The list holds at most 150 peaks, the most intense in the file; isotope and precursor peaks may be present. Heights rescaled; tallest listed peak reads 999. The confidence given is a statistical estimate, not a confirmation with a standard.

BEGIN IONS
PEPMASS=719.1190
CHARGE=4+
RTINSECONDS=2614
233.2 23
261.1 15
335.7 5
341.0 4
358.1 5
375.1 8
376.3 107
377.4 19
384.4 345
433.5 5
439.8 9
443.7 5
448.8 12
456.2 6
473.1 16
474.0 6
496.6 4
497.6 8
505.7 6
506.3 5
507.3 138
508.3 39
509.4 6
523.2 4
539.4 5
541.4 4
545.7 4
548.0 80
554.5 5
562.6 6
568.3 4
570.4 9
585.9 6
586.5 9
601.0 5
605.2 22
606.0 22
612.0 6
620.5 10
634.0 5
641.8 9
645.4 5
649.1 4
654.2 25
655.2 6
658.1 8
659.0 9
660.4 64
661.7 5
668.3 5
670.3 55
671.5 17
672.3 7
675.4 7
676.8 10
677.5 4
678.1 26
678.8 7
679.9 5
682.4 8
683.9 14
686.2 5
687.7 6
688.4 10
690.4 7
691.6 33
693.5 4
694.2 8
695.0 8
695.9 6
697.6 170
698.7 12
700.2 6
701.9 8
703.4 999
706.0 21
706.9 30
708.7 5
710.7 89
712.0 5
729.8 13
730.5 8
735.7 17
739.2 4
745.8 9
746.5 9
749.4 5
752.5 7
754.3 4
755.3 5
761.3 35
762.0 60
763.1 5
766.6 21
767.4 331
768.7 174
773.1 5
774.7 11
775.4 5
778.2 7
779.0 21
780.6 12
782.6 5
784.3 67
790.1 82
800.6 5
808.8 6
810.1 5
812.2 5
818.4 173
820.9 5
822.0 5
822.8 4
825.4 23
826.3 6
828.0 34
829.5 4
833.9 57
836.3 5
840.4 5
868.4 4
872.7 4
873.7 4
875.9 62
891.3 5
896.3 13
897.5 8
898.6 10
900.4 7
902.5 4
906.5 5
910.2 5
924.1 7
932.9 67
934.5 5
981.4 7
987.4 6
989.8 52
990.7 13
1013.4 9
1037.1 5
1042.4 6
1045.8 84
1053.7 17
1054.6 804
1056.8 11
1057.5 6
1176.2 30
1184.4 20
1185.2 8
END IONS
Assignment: (+229.16)-VSFFDLRDPSQIDNNEPYMK(+229.16)
Certainty: 0.99
PTMs: a TMT 6/10/11-plex tag on the N-terminus and a TMT 6/10/11-plex tag on K20
Elemental formula: C123[13C]8H199N29[15N]2O39S
Calculated mass: 2872.4471 Da
Precursor mass error: -0.1 ppm
Intensity explained: 34%
Bonds covered: 12 of 19
Observed mass: 2872.447 Da
Peptide ends: one end was not made by the enzyme
Order taken from the database: V1-D5, L6-R7, D8-P9, D13-N14
What each peak is:
y1 376.3
y1 M+1 377.4
y4(2+) 384.4
y2 507.3
y2 M+1 508.3
b7(2+) 548.0
y3 670.3
y3 M+1 671.5
b10(2+) 697.6
b11(2+) 761.3
y4 767.4
y11(2+) 784.3
b12(2+) 818.4
b5 825.4
b5 M+1 826.3
b14(2+) 932.9
b15(2+) 989.8
b16-NH3(2+) 1045.8

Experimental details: The sample was prepared from Homo sapiens. Sample details: material: cell line lysate. The digesting enzyme was trypsin. Measured on Orbitrap Fusion (CID). Low-resolution MS/MS; allow 0.5 m/z on fragment masses.